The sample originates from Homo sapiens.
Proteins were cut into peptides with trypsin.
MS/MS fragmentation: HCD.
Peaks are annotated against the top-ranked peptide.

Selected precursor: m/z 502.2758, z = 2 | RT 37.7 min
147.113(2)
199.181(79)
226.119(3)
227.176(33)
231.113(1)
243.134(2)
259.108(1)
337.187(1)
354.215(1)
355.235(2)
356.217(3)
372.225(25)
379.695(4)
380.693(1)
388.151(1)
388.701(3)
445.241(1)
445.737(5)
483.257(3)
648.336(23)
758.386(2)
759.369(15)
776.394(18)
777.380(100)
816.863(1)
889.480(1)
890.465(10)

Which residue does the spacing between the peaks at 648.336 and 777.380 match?
The two peaks differ by 129.044; this matches glutamine (Q) with deamidation, residue mass 129.043.

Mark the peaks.
147.113 → y1 +K
372.225 → y3 +PQ
648.336 → y5 +FE
777.380 → y6 +Q[Deamidated]
890.465 → y7 +I
445.737 → y7^2
227.176 → b2 +LI
356.217 → b3 +Q[Deamidated]
354.215 → y3-H2O
483.257 → y4-H2O
759.369 → y6-H2O
199.181 → a2
226.119 → internal PQ
243.134 → internal IQ[Deamidated]

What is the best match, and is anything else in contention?
LIQ[Deamidated]FEPQK
Probability correct: 0.85
Next best: LIQFEPQK via the M+1 peak (prob. 0.15)
Deamidation and a 13C precursor both add about 1 Da.

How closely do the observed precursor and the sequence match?
theoretical_mz=502.2766; error=-1.5 ppm.

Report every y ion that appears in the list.
y1, y3, y5, y6 and y7.